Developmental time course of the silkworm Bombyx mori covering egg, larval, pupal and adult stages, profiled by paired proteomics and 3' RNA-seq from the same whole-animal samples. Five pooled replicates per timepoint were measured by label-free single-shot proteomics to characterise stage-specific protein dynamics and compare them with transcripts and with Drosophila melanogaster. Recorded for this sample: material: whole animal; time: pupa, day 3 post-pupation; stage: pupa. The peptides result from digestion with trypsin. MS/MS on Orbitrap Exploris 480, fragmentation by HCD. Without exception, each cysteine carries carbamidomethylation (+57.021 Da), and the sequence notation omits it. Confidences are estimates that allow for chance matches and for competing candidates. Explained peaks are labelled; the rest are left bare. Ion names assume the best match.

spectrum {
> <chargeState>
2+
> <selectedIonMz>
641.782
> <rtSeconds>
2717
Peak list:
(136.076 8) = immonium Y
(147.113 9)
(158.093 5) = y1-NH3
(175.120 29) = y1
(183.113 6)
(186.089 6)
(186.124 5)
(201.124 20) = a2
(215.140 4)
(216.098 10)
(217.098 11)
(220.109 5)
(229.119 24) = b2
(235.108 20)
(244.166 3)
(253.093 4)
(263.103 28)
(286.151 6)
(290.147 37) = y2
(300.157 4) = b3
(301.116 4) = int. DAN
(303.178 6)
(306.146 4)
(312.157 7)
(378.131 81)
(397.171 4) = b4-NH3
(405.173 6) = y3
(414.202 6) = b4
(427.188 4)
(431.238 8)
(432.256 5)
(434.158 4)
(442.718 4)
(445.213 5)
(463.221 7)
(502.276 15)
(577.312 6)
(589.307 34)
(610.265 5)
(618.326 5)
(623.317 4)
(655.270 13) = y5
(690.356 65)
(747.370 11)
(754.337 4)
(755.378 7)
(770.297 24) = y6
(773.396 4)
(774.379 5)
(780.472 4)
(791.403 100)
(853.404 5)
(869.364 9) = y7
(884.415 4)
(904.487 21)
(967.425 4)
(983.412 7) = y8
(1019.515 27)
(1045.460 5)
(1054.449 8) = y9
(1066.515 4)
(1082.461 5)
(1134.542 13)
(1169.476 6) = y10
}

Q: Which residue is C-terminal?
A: R = arginine.

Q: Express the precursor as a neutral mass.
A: That works out to 1281.549 Da: (m/z − 1.00728) × 2.

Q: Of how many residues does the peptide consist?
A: Number of residues: 11.

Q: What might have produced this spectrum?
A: LDANVDSYN(deam)DR [99%]

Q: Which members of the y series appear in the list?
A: y1, y2, y3, y5, y6, y7, y8, y9 and y10.

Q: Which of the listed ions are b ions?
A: b2, b3 and b4.

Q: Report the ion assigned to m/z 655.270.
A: The ion observed at m/z 655.270 is y5. It represents the last 5 residues (SYNDR), charge 1+.